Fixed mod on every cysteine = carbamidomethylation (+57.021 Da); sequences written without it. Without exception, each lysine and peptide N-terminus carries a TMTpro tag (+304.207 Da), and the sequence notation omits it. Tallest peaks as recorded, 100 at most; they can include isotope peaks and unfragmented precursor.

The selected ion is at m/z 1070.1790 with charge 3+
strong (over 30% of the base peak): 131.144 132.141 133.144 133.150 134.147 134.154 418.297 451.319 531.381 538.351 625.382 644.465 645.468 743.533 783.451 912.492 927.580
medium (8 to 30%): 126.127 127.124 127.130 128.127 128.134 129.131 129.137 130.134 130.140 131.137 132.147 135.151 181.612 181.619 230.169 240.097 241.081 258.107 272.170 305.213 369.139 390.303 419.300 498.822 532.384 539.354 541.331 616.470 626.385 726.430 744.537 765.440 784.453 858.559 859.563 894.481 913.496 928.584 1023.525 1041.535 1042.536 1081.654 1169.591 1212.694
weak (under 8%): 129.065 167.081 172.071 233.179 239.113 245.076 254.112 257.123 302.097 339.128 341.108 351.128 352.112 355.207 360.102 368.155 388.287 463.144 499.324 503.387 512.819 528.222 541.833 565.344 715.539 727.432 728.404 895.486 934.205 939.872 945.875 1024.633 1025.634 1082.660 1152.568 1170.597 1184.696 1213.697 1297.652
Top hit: ILLVDS[Phospho]PGMGNADDEQQEEGTSSK, 99%
Modifications: phosphorylation on S6; Calculated monoisotopic mass: 3207.5140 Da; Explained intensity: 86%; Bond coverage: 14 of 23; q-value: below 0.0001; From protein: General transcription factor 3C polypeptide 4 (GTF3C4, Q9UKN8); Location: 606-629; Organism: Homo sapiens; Stretches of unproven order: S6-E15
Explained peaks: 126.127: reporter ion, 127.124: reporter ion, 127.130: reporter ion, 128.127: reporter ion, 128.134: reporter ion, 129.131: reporter ion, 129.137: reporter ion, 130.134: reporter ion, 130.140: reporter ion, 131.137: reporter ion, 131.144: reporter ion, 132.141: reporter ion, 132.147: reporter ion, 133.144: reporter ion, 133.150: reporter ion, 134.147: reporter ion, 134.154: reporter ion, 135.151: reporter ion, 172.071: int(GN), 240.097: int(EQ-H2O), 245.076: int(DE), 257.123: int(QQ), 258.107: int(EQ), 302.097: int(ADD), 305.213: cleaved tag, 355.207: y4-NH3++, 360.102: int(DDE), 390.303: a1, 418.297: b1, 419.300: b1 isotope, 451.319: y1, 503.387: a2, 528.222: int(PGMGNA), 531.381: b2, 532.384: b2 isotope, 538.351: y2, 539.354: y2 isotope, 616.470: a3, 625.382: y3, 626.385: y3 isotope, 644.465: b3, 645.468: b3 isotope, 715.539: a4, 726.430: y4, 727.432: y4 isotope, 743.533: b4, 744.537: b4 isotope, 765.440: y5-H2O, 783.451: y5, 784.453: y5 isotope, 858.559: b5, 859.563: b5 isotope, 894.481: y6-H2O, 895.486: y6-H2O isotope, 912.492: y6, 913.496: y6 isotope, 927.580: b6-H3PO4, 928.584: b6-H3PO4 isotope, 1023.525: y7-H2O, 1024.633: b7-H3PO4, 1025.634: b7-H3PO4 isotope, 1041.535: y7, 1042.536: y7 isotope, 1081.654: b8-H3PO4, 1082.660: b8-H3PO4 isotope, 1152.568: y8-NH3, 1169.591: y8, 1170.597: y8 isotope, 1212.694: b9-H3PO4, 1213.697: b9-H3PO4 isotope, 1297.652: y9

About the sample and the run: Sample organism: Homo sapiens. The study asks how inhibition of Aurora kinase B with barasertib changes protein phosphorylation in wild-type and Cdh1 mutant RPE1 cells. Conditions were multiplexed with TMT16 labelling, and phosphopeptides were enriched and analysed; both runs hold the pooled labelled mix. Recorded for this sample: strain: RPE1; material: cells; tmt mix: wild type and Cdh1 mutant, barasertib and untreated. The proteins were cleaved with trypsin. Spectra were recorded on Orbitrap Eclipse using HCD fragmentation.